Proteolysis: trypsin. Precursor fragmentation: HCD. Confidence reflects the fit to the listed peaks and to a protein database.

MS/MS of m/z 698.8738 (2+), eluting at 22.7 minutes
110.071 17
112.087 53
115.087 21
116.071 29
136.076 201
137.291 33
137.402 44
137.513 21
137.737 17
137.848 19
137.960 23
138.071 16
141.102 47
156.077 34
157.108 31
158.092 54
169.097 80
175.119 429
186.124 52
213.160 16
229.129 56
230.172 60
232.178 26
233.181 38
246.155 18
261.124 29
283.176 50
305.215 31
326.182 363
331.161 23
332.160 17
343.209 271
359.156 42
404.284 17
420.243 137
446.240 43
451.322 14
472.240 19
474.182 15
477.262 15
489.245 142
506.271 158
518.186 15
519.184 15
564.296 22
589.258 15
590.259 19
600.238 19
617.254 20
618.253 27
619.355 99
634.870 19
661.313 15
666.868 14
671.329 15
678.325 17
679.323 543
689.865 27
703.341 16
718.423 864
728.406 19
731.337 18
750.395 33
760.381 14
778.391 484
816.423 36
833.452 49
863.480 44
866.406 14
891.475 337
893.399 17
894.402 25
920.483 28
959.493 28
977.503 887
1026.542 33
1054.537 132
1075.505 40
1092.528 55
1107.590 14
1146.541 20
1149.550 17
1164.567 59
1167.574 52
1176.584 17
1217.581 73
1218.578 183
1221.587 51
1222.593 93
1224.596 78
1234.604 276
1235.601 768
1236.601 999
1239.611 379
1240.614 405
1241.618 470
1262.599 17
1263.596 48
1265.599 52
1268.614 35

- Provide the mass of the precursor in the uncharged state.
  By the relation M = (m/z − 1.00728) × 2, M is 1395.733 Da.

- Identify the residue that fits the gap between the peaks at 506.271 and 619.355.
  A residue mass of 113.084, that of leucine or isoleucine (L/I), matches the observed gap of 113.084.

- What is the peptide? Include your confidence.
  [+304.2071]-DGSDVIYPAR
Estimated confidence: 99%

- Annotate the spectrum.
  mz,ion
977.503,y9
718.423,y6
679.323,b4
778.391,b5
175.119,y1
326.182,y3-NH3
891.475,b6
343.209,y3
136.076,imm. Y
506.271,y4
489.245,y4-NH3
420.243,b1
1054.537,b7
619.355,y5
169.097,internal-PA
229.129,y2-NH3
158.092,y1-NH3
112.087,imm. R-NH3
833.452,y7
141.102,internal-PA-CO
863.480,a6
359.156,internal-GSDV
816.423,y7-NH3
750.395,a5
1026.542,a7
157.108,y1-H2O
305.215,intact tag
261.124,internal-YP
959.493,y9-H2O
920.483,y8
689.865,precursor-H2O 2+
564.296,b3
246.155,y2
332.160,internal-YPA
213.160,internal-VI
477.262,b2
661.313,b4-H2O
760.381,b5-H2O

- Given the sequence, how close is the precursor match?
  The mass error is +0.8 ppm, as the calculated m/z is 698.8732.

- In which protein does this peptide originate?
  DnaJ homolog subfamily B member 1 (DNAJB1, P25685), residues 250 to 259.

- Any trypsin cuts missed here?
  None.